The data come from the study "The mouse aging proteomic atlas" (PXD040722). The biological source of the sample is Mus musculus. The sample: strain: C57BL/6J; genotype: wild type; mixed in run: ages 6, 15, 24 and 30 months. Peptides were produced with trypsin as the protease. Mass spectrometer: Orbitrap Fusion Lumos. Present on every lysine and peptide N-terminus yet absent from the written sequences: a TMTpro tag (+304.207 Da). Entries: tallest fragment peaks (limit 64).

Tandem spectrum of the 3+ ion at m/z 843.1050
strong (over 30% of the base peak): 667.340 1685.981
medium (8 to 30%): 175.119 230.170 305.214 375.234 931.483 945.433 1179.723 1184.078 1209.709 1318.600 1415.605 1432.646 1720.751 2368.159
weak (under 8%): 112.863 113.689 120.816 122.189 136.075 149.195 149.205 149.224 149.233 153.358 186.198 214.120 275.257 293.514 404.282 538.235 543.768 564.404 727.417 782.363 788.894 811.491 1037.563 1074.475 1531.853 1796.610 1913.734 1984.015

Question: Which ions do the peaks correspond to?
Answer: 175.119 (y1) | 375.234 (y3) | 667.340 (y5) | 782.363 (y6) | 945.433 (y7) | 1074.475 (y8) | 1318.600 (y10) | 1432.646 (y11) | 1209.709 (b6) | 727.417 (b8^2+) | 1415.605 (y11-NH3) | 136.075 (Imm-Y) | 305.214 (intact tag)

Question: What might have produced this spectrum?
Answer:
- AKGTENPFEYDYETVR [0.99]

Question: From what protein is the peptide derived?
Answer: Sodium/potassium-transporting ATPase subunit gamma (Fxyd2, Q04646), residues 16 to 31.

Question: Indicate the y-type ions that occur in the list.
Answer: y1, y3, y5, y6, y7, y8, y10 and y11.

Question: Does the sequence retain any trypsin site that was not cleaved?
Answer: 1 altogether: after K2.

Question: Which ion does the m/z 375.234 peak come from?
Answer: The peak at m/z 375.234 is assigned to y3, which represents the last 3 residues (TVR), charge 1+.